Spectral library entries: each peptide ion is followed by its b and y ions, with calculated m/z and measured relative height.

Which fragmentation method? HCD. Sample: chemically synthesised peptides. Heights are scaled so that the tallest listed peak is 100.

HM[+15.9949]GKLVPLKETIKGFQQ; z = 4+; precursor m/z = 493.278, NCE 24
147.08 40 y1+
285.10 4 b2+
292.15 8 b5++
341.69 72 b6++
383.89 16 b10+++
390.22 4 b7++
446.76 20 b8++
455.26 12 b12+++
470.22 12 b4+
497.96 4 b13+++
510.80 20 b9++
539.80 4 y9++
565.99 16 b15+++
575.33 8 b10++
583.30 8 b5+
607.32 8 y5+
608.68 100 b16+++
625.85 4 b11++
644.87 48 y11++
682.37 24 b6+
694.40 4 y12++
821.45 4 y7+

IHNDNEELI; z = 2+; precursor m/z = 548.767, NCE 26
132.10 26 y1+
245.19 22 y2+
251.15 3 b2+
362.16 6 b6++
365.19 2 b3+
426.68 17 b7++
480.22 2 b4+
483.22 4 b8++
594.26 4 b5+
723.31 17 b6+
852.35 100 b7+
965.43 42 b8+

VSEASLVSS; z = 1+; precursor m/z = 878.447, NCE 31
187.11 30 b2+
193.08 9 y2+
292.15 6 y3+
316.15 27 b3+
387.19 37 b4+
405.23 4 y4+
474.22 34 b5+
492.27 3 y5+
587.30 100 b6+
686.37 22 b7+
773.40 4 b8+

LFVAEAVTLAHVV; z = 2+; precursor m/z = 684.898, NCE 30
118.09 4 y1+
217.15 5 y2+
261.16 100 b2+
354.21 28 y3+
360.23 24 b3+
425.25 11 y4+
431.27 8 b4+
538.33 9 y5+
560.31 6 b5+
631.34 7 b6+
639.38 22 y6+
738.45 18 y7+
809.49 27 y8+
938.53 25 y9+
1009.57 42 y10+
1108.64 29 y11+

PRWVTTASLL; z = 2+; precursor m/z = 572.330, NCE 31
132.10 23 y1+
245.19 25 y2+
254.16 4 b2+
320.68 2 b5++
332.22 3 y3+
371.21 6 b6++
406.72 9 b7++
450.24 10 b8++
539.31 12 b4+
640.36 14 b5+
741.40 14 b6+
812.44 37 b7+
899.47 100 b8+
1012.56 28 b9+

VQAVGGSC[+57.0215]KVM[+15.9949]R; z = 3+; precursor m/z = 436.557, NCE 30
175.12 16 y1+
228.13 52 b2+
299.17 20 b3+
322.15 7 y2+
355.18 6 y5++
398.69 10 y6++
421.22 12 y3+
427.20 18 y7++
455.72 100 y8++
505.25 48 y9++
540.77 71 y10++
549.32 10 y4+
604.80 7 y11++
709.35 8 y5+
796.38 5 y6+
853.40 7 y7+
910.42 51 y8+
1009.49 5 y9+

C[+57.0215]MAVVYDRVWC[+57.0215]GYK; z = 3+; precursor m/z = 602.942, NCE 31
147.11 13 y1+
292.08 17 b2+
310.18 5 y2+
363.12 22 b3+
367.20 6 y3+
462.18 3 b4+
484.74 5 y7++
527.23 6 y4+
542.26 1 y8++
623.79 19 y9++
673.32 43 y10++
713.31 3 y5+
722.86 38 y11++
758.37 100 y12++
823.89 18 y13++
968.48 2 y7+
1083.50 3 y8+
1246.57 7 y9+
1345.64 4 y10+

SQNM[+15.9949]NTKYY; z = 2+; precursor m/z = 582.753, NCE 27
182.08 54 y1+
216.10 100 b2+
330.14 10 b3+
345.14 79 y2+
410.68 6 b7++
473.24 29 y3+
475.21 19 y7++
477.18 17 b4+
492.22 12 b8++
539.24 6 y8++
591.22 6 b5+
688.33 26 y5+
692.27 21 b6+
820.36 29 b7+
835.37 19 y6+
949.41 93 y7+
983.43 23 b8+

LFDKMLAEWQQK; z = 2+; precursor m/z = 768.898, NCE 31
147.11 19 y1+
261.16 17 b2+
275.17 30 y2+
376.19 23 b3+
403.23 17 y3+
504.28 18 b4+
581.31 34 y9++
589.31 55 y4+
635.32 57 b5+
638.82 36 y10++
712.36 47 y11++
718.35 43 y5+
748.41 31 b6+
789.39 95 y6+
819.44 21 b7+
902.47 100 y7+
948.49 23 b8+
1033.51 97 y8+
1134.57 14 b9+
1161.61 19 y9+
1262.62 9 b10+
1276.64 39 y10+
1390.68 8 b11+

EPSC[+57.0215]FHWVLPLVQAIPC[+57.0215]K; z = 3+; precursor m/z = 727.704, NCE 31
147.11 4 y1+
307.14 9 y2+
358.69 2 y6++
404.20 100 y3+
513.29 16 y9++
517.28 13 y4+
522.22 2 b8++
569.84 2 y10++
578.77 2 b9++
588.32 17 y5+
627.29 2 b10++
683.83 1 b11++
716.38 19 y6+
758.29 4 b6+
815.44 18 y7+
928.53 6 y8+
944.37 3 b7+
1043.44 5 b8+
1156.52 7 b9+

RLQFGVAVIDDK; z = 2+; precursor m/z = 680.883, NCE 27
147.11 29 y1+
262.14 100 y2+
377.17 43 y3+
490.25 29 y4+
701.41 29 b6+
772.45 29 b7+
871.51 57 b8+
984.60 43 b9+
1099.63 86 b10+
1214.65 43 b11+

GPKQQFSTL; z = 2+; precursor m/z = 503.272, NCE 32
132.10 57 y1+
155.08 18 b2+
233.15 100 y2+
270.15 6 b5++
283.18 18 b3+
320.18 8 y3+
343.68 5 b6++
387.20 5 b7++
411.24 27 b4+
474.76 3 y8++
539.29 49 b5+
686.36 44 b6+
773.39 29 b7+
851.46 7 y7+
874.44 14 b8+

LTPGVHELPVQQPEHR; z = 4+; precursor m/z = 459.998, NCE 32
156.59 2 y2++
175.12 15 y1+
215.14 31 b2+
269.64 22 y4++
303.17 9 b6++
312.18 31 y2+
330.84 2 y8+++
367.70 1 b7++
397.70 2 y6++
441.22 6 y3+
447.23 1 y7++
495.76 12 y8++
538.27 100 y4+
541.62 4 y14+++
552.30 2 y9++
605.34 5 b6+
666.33 22 y5+
685.35 2 y11++
734.38 4 b7+
794.39 19 y6+
893.46 3 y7+
990.51 4 y8+